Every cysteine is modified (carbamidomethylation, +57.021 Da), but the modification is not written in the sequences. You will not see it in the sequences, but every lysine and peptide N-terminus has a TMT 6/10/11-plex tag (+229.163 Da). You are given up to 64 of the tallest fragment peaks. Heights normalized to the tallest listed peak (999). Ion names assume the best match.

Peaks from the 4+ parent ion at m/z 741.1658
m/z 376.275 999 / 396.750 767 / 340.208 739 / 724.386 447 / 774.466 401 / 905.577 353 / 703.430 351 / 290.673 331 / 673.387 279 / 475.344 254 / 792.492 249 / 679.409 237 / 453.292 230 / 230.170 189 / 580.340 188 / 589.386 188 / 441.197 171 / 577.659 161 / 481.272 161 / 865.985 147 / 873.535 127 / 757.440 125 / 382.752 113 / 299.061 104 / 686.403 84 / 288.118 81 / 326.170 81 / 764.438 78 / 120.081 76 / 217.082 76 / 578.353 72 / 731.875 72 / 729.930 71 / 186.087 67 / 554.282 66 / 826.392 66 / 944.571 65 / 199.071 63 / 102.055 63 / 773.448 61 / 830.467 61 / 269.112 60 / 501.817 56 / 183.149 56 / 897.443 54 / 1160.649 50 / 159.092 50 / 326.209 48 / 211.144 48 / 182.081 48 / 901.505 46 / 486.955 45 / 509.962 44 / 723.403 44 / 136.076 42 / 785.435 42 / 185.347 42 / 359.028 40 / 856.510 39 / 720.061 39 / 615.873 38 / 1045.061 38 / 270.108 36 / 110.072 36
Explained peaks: 102.055 imm(E); 110.072 imm(H); 183.149 int. LP-CO; 186.087 int. NA; 199.071 int. SE-H2O; 211.144 int. LP; 217.082 int. SE; 230.170 tag ion; 270.108 int. ASE-H2O; 288.118 int. ASE; 290.673 b3 2+; 326.170 int. PLD; 340.208 b4 2+; 376.275 y1; 396.750 b5 2+; 441.197 int. PLDD; 453.292 b6 2+; 475.344 y2; 481.272 b2; 501.817 b7 2+; 554.282 int. PLDDL; 580.340 b3; 589.386 y3; 615.873 b9 2+; 673.387 b10 2+; 679.409 b4; 686.403 y4-NH3; 703.430 y4; 729.930 b11 2+; 757.440 y5-NH3; 764.438 b12-H2O 2+; 773.448 b12 2+; 774.466 y5; 792.492 b5; 830.467 b13 2+; 856.510 y6-NH3; 865.985 b14 2+; 873.535 y6; 901.505 b15 2+; 905.577 b6; 944.571 y7; 1045.061 b18 2+; 1160.649 y9
Interpretation: NHVVILPLDDLSNAASEAVANNVK, probability 99%
Error: +0.1 ppm | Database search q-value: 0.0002 | From protein: D-galactarate dehydratase (DQK91_14340, A0A6P1ZDD1) | Taxon: Oceanidesulfovibrio marinus | Observed mass: 2960.634 Da | Order taken from the database: N1-H2, L8-D9, S16-E17

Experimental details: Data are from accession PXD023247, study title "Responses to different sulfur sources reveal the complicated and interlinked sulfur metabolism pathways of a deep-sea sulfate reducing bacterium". The material is from Oceanidesulfovibrio marinus. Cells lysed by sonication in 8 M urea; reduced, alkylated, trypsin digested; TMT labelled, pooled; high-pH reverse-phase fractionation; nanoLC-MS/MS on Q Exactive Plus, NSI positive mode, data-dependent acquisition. Conditions of this sample: run type: fraction series; strain: CS1; material: cells. Protease used: trypsin. Acquired on Q Exactive Plus with HCD.